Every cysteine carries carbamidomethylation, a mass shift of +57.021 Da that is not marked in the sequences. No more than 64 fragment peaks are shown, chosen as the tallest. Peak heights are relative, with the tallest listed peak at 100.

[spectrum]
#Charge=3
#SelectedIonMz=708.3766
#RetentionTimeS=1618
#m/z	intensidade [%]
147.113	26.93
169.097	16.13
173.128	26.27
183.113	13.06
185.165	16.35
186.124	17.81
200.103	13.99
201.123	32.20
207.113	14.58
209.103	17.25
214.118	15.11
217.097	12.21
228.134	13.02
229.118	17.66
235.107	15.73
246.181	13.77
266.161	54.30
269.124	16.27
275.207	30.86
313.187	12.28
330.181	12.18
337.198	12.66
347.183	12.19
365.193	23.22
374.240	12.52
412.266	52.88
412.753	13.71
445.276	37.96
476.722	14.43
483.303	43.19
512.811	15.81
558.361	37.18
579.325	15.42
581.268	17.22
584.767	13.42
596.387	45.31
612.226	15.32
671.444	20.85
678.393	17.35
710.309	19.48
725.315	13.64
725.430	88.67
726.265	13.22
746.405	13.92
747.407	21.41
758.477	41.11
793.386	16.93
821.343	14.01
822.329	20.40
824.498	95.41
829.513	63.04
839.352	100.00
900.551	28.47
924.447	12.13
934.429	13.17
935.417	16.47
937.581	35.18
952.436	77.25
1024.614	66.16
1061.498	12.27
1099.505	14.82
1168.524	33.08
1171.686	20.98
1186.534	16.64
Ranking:
1. LNHTDEELFSLVELAHKK (almost certain)
Elemental formula: C95H151N25O30; Calculated monoisotopic mass: 2122.1059 Da; Share of listed intensity explained: 70%; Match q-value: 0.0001; From protein: Amidohydrolase family (COPRO5265_1117, B5Y9H8); Residues: 203-220
Fragment matches: b7 (839.352), y7 (824.498), y6 (725.430), b8 (952.436), y9 (1024.614), int. HK (266.161), y3 (412.266), y5 (596.387), y4 (483.303), y8 (937.581), b10-H2O (1168.524), int. SL (201.123), y2 (275.207), y1 (147.113), int. SL-CO (173.128), b3 (365.193), y10 (1171.686), b7-NH3 (822.329), b6 (710.309), int. VE (229.118), int. AH (209.103), b5 (581.268), b10 (1186.534), b8-NH3 (935.417), y9²⁺ (512.811), int. FS (235.107), b9 (1099.505), int. FS-CO (207.113), b8²⁺ (476.722), b7-H2O (821.343), y7²⁺ (412.753), b10-H2O²⁺ (584.767), b8-H2O (934.429), int. SL-H2O (183.113), b2 (228.134), a3 (337.198), int. FS-H2O (217.097), b3-H2O (347.183), a8 (924.447)

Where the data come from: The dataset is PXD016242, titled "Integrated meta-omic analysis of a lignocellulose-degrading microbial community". Experimental condition: organism: SEM1b microbial consortium (Ruminiclostridium thermocellum, Coprothermobacter proteolyticus, Methanothermobacter thermautotrophicus and others); material: cells from culture; medium: spruce cellulose medium; time: 13 h. Proteolysis: trypsin. Mass spectrometer: Q Exactive. Fragmentation method: HCD.